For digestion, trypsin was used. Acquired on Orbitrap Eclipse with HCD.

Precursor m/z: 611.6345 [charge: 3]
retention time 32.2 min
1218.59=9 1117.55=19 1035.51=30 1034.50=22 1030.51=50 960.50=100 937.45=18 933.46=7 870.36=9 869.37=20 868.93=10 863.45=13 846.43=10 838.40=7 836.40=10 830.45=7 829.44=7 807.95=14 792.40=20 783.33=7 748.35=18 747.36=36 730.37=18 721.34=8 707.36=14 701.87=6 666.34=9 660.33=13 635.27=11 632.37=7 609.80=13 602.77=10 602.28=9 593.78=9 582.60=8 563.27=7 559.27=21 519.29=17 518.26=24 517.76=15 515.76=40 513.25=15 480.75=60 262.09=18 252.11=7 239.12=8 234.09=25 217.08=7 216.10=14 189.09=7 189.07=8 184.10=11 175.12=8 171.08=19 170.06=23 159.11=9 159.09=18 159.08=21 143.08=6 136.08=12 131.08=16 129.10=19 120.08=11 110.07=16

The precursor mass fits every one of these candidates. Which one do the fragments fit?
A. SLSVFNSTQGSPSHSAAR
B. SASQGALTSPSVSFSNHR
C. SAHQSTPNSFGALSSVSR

Answer: B
How many b and y ions match? 2 for A, 16 for B and 2 for C.

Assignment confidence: 99%
Annotated peaks: 1030.51 is y9, 515.76 is y9(2+), 747.36 is y6, 159.08 is b2, 559.27 is y10(2+), 1117.55 is y10, 730.37 is y14(2+), 131.08 is a2, 110.07 is immonium H, 513.25 is y4, 609.80 is y11(2+), 660.33 is y5, 120.08 is immonium F, 846.43 is y7, 1218.59 is y11, 666.34 is y12(2+), 175.12 is y1, 933.46 is y8, 701.87 is y13(2+)